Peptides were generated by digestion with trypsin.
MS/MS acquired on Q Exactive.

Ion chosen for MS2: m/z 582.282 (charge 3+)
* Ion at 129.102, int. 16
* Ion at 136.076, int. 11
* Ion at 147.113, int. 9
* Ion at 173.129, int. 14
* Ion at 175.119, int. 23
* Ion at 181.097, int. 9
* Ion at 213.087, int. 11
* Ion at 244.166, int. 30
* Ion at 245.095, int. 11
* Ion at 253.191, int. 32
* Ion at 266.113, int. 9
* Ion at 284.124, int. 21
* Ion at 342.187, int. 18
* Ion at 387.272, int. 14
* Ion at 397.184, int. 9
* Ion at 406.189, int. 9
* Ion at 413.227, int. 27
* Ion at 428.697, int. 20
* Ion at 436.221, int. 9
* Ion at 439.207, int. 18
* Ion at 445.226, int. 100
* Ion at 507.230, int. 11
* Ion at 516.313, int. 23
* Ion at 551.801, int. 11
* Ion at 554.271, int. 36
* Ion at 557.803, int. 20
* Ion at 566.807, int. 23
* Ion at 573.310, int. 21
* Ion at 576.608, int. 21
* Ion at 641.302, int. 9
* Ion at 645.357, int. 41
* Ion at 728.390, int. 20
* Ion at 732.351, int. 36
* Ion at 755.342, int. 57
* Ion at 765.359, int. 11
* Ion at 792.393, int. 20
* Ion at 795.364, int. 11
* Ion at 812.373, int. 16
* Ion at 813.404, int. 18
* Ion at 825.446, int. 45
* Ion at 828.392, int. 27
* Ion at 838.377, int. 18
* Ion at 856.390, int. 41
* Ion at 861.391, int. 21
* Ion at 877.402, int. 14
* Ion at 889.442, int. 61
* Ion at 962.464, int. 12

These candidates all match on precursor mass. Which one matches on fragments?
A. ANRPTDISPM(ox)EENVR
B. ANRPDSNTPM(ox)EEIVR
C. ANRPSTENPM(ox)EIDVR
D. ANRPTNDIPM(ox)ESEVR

Final answer: B, ANRPDSNTPM(ox)EEIVR.

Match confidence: almost certain, 98%
Peaks accounted for:
y1 175.119
y3 387.272
y4 516.313
y5 645.357
y6 792.393
y7 889.442
y7²⁺ 445.226
b3 342.187
b5 554.271
b6 641.302
b7 755.342
b8 856.390
b8²⁺ 428.697
y6-CH4SO 728.390
y7-CH4SO 825.446
y7-CH4SO²⁺ 413.227
y7-H2O²⁺ 436.221
y14-H2O²⁺ 828.392
b8-H2O 838.377
precursor-NH3³⁺ 576.608
int PD 213.087
int PM(ox) 245.095